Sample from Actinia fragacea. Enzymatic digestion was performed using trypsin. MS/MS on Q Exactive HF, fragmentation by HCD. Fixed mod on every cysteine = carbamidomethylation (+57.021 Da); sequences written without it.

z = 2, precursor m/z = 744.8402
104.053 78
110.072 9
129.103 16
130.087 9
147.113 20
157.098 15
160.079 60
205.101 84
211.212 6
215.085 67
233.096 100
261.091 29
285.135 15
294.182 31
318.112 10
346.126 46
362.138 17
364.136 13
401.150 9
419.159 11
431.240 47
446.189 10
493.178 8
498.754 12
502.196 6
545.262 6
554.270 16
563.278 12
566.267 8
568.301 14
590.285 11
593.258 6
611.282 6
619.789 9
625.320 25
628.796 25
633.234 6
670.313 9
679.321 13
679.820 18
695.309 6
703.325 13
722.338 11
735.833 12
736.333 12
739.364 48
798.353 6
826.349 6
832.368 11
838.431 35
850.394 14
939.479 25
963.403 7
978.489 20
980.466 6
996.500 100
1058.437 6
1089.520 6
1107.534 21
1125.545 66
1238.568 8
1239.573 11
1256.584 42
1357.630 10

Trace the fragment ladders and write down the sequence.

The precursor ion (m/z 744.8402, charge 2+) has a neutral mass of 1487.666 Da.

The y series is read from the C-terminus and starts from water plus a proton (19.018):
y1 147.113: +128.095 = K
y2 294.182: +147.069 = F
y3 431.240: +137.058 = H
y4 568.301: +137.061 = H
y5 625.320: +57.019 = G
y6 739.364: +114.044 = N
y7 838.431: +99.067 = V
y8 939.479: +101.048 = T
y9 996.500: +57.021 = G
y10 1125.545: +129.045 = E
y11 1256.584: +131.039 = M
y12 1357.630: +101.046 = T
MH+ - last y ion: 131.04 = M

b series (read from the N-terminus; start 1.007, a proton):
b2 233.096: +232.089 = a gap that may be M + T (this step gives no order)
b3 364.136: +131.040 = M
b4 493.178: +129.042 = E
b ion 1058.437: +565.259 = a gap that this step does not resolve
MH+ minus water minus the last b ion: 412.23 = a gap that this step does not resolve

Assigned peptide MTMEGTVNGHHFK, theoretical mass 1487.665 Da.

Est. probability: 99%
What each peak is: 104.053 is immonium M, 110.072 is immonium H, 129.103 is y1-H2O, 130.087 is y1-NH3, 147.113 is y1, 205.101 is a2, 215.085 is b2-H2O, 233.096 is b2, 261.091 is internal ME, 285.135 is internal HF, 294.182 is y2, 318.112 is internal MEG, 346.126 is b3-H2O, 362.138 is internal TME, 364.136 is b3, 419.159 is internal TMEG, 431.240 is y3, 446.189 is internal NGHH, 493.178 is b4, 498.754 is y9 2+, 554.270 is y10-H2O 2+, 563.278 is y10 2+, 568.301 is y4, 619.789 is y11-H2O 2+, 625.320 is y5, 628.796 is y11 2+, 633.234 is b6-H2O, 670.313 is y12-H2O 2+, 679.321 is y12 2+, 679.820 is y12 2+ 13C, 722.338 is y6-NH3, 735.833 is prec-H2O 2+, 736.333 is prec-NH3 2+, 739.364 is y6, 838.431 is y7, 939.479 is y8, 978.489 is y9-H2O, 996.500 is y9, 1058.437 is b10, 1107.534 is y10-H2O, 1125.545 is y10, 1238.568 is y11-H2O, 1239.573 is y11-H2O 13C, 1256.584 is y11, 1357.630 is y12